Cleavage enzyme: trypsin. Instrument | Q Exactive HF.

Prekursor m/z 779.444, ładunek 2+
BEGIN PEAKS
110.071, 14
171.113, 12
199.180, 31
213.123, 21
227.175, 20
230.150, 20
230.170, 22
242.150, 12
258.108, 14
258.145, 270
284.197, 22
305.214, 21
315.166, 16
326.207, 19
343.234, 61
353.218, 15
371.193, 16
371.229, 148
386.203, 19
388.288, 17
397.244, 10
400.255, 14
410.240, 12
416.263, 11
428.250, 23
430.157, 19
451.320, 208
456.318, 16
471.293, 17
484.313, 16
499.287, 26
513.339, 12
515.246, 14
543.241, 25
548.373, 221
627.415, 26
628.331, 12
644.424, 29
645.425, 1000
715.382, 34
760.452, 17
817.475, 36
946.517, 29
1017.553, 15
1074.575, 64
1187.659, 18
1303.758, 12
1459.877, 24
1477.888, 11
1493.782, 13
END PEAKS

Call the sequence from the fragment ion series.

For precursor m/z 779.444 and charge 2+: neutral mass 1556.873 Da.

Here is the y series, read from the C-terminus and starting from water plus a proton (19.018):
y1 451.320: +432.302 = K(+304.21)
y2 548.373: +97.053 = P
y3 645.425: +97.052 = P
y4 760.452: +115.027 = D
y5 817.475: +57.023 = G
y6 946.517: +129.042 = E
y7 1017.553: +71.036 = A
y8 1074.575: +57.022 = G
y9 1187.659: +113.084 = L/I
Delta (MH+ - last y): 370.22 = a gap (residues unknown)

b series (read from the N-terminus; start 1.007, a proton):
b 258.145: +257.138 = a gap that fits R + T (order open)
b 371.229: +113.084 = L/I
b 484.313: +113.084 = L/I

Putting the steps together: <257.138>LLGAEGDPPK[+304.2071]. This is not a full sequence. I and L are not distinguished.

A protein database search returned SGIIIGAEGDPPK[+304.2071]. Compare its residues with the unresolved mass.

257.138 Da is SGI, whose residues add up to 257.138.
The whole peptide comes to 1556.873 Da, against 1556.873 measured.

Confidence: near certain
What each peak is: 451.32 is y1+; 548.37 is y2+; 645.43 is y3+; 760.45 is y4+; 817.48 is y5+; 946.52 is y6+; 1017.55 is y7+; 1074.58 is y8+; 1187.66 is y9+; 258.15 is b3+; 371.23 is b4+; 484.31 is b5+; 627.42 is y3-H2O+; 353.22 is b4-H2O+; 230.15 is a3+; 343.23 is a4+; 456.32 is a5+; 171.11 is GI internal; 199.18 is II-CO internal; 227.18 is II internal; 242.15 is IGA internal; 258.11 is GAE internal; 284.20 is GII internal; 371.19 is IGAE internal; 305.21 is cleaved tag